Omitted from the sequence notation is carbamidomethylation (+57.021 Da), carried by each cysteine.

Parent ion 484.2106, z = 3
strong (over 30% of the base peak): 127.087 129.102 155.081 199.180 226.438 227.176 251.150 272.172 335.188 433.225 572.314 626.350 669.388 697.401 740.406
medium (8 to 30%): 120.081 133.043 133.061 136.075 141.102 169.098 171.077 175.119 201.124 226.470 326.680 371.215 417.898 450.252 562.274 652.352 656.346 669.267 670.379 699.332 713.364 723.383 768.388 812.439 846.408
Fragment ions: y1+ (175.12), y4+ (562.27), y5+ (699.33), y6+ (846.41), y10++ (669.27), a2+ (201.12), imm(F) (120.08), imm(C(cam)) (133.04)
Peptide call: IDDCTFHQCVR
Assignment confidence: fairly confident
Alternative assignments: none found
Modified residues: only the fixed ones
Formula: C59H91N19O20S2
Calculated monoisotopic mass: 1449.6129 Da
Error: -2.0 ppm
Intensity explained: 12%
Cleavages seen: 5 of 10
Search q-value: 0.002
From protein: AP-2 complex subunit mu (AP2M1, Q96CW1)
Location: 243-253
Residues whose order the peaks leave open: D2-T5, Q8-V10

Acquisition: Material from Homo sapiens was analysed. Sample conditions: material: decellularized placental extracellular matrix. Proteins were subjected to digestion with trypsin. The mass spectrometer was Orbitrap Exploris 480.